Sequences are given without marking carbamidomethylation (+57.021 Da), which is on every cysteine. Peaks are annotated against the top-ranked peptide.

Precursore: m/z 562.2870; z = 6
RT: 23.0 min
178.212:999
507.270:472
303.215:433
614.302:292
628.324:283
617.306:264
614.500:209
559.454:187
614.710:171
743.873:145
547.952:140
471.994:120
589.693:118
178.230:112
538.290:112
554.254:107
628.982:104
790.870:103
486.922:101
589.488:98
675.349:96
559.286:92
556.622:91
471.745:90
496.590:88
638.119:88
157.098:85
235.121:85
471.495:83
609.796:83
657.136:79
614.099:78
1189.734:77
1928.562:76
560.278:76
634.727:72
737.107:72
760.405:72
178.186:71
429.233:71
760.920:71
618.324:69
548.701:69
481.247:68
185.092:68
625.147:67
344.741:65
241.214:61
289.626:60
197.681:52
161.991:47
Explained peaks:
303.215: y(2)
429.233: y(11)(3+)
760.405: y(13)(2+)
507.270: y(13)(3+)
628.324: y(16)(3+)
185.092: b(2)
538.290: b(10)(2+)
675.349: b(12)(2+)
743.873: b(13)(2+)
617.306: b(16)(3+)
157.098: a(2)
559.286: parent-18(6+)
559.454: parent-17(6+)
Rank 1: SPLKPHGSRDHHHPHEPHEHGRPPPPDKR (0.90)
Modified residues: none
Elemental formula: C146H218N54O40
Calculated mass: 3367.6684 Da
Precursor mass error: +2.9 ppm
Share of listed intensity explained: 35%
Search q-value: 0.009
Protein: Histidine-rich glycoprotein (HRG, F6ZZL9)

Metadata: Taxon: Macaca mulatta. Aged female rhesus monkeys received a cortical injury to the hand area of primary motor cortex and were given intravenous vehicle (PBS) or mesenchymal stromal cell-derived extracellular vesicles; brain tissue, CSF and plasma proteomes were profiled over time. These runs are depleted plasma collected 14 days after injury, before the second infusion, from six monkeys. Sample conditions: material: depleted plasma; health: cortical injury of primary motor cortex; time: 14 days after injury (before second infusion). Proteins were subjected to digestion with trypsin. Note that the data were acquired on Orbitrap Fusion Lumos with HCD fragmentation.